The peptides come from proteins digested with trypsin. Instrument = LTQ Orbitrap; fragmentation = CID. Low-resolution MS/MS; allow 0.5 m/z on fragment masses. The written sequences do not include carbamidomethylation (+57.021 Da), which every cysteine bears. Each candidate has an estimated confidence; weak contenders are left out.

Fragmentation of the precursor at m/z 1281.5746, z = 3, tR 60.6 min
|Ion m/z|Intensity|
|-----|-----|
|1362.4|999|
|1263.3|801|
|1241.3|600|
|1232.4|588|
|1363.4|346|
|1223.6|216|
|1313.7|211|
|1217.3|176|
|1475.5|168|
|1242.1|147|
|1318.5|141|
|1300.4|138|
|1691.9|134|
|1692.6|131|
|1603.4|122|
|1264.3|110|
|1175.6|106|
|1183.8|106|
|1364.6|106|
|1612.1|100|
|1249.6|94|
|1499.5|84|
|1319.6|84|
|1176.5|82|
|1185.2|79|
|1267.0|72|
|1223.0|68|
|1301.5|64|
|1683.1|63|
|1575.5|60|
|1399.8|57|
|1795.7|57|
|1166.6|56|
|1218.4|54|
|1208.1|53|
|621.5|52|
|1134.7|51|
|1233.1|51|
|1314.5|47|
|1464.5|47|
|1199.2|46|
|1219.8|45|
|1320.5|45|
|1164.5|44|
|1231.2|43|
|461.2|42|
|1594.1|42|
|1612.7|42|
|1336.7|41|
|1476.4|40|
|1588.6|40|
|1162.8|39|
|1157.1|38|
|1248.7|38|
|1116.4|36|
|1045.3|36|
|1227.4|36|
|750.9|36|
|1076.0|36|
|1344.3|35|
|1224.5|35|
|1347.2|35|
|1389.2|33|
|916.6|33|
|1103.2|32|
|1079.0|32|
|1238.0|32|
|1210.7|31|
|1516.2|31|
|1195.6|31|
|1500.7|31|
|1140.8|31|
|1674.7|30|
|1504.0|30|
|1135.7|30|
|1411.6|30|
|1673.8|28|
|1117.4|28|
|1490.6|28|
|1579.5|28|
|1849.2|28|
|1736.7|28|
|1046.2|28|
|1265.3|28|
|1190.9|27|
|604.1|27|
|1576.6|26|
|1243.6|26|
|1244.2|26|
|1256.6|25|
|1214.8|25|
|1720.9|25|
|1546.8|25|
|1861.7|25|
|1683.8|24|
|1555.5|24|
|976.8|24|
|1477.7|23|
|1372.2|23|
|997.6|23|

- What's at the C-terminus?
  Residue: lysine (K).

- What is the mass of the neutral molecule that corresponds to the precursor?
  A neutral mass of 3841.702 Da follows from (m/z − 1.00728) × 3.

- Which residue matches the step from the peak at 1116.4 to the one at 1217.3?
  The difference is 100.9, which corresponds to threonine (T), residue mass 101.0.

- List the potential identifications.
  1. RPDTSETEEATTPCPFCQFLLPECELLCPGCK (0.90)

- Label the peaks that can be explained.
  y_11: 1362.4
y_20^2: 1263.3
b_21^2: 1241.3
b_21-H2O^2 or b_21-NH3^2: 1232.4
y_11 M+1: 1363.4
y_21^2: 1313.7
b_11: 1217.3
y_12: 1475.5
b_12: 1318.5
b_12-H2O: 1300.4
b_28^2: 1691.9
b_20-H2O^2: 1175.6
b_27^2: 1612.1
b_12 M+1: 1319.6
b_14: 1575.5
b_11 M+1: 1218.4
y_4: 461.2
y_12 M+1: 1476.4
y_13: 1588.6
b_10: 1116.4
b_9: 1045.3
b_10 M+1: 1117.4
b_9 M+1: 1046.2
y_5-NH3: 604.1
b_14 M+1: 1576.6

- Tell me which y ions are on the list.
  y4, y11, y12, y13, y20 and y21.